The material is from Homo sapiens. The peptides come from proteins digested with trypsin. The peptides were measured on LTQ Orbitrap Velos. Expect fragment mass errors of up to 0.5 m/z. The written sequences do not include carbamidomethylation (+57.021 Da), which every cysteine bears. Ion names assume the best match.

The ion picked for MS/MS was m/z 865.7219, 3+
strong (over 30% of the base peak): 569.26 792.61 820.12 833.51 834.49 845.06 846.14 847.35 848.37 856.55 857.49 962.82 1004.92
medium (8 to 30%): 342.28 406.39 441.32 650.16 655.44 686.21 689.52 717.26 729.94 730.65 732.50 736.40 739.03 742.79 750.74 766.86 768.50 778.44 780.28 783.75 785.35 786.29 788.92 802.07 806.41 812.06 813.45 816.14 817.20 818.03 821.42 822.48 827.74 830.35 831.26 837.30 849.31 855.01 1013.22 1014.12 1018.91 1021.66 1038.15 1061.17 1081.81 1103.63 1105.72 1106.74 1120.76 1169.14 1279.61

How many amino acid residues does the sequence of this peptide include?
22 amino acid residues.

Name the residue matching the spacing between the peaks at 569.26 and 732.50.
The separation is 163.24, consistent with tyrosine (Y) at residue mass 163.06.

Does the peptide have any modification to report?
Yes. Modification list: oxidation on M7 and oxidation on M10.

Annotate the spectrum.
m/z 342.28: b(3)
m/z 406.39: y(3)
m/z 441.32: b(4)
m/z 569.26: y(4)
m/z 655.44: b(6)
m/z 732.50: y(5)
m/z 785.35: b(7)-NH3
m/z 833.51: y(6)
m/z 847.35: y(14)(2+)
m/z 1004.92: b(18)-H2O(2+)
m/z 1021.66: y(17)(2+)
m/z 1279.61: b(11)

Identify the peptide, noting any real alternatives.
NQVVLTM(ox)TNM(ox)DPVDTATYYCAR
Est. probability: 99%

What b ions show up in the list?
b3, b4, b6 and b11.

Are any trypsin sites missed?
Missed cleavages: none.

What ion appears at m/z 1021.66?
The peak at m/z 1021.66 is y(17)(2+): the last 17 residues (TMTNMDPVDTATYYCAR), charge 2+.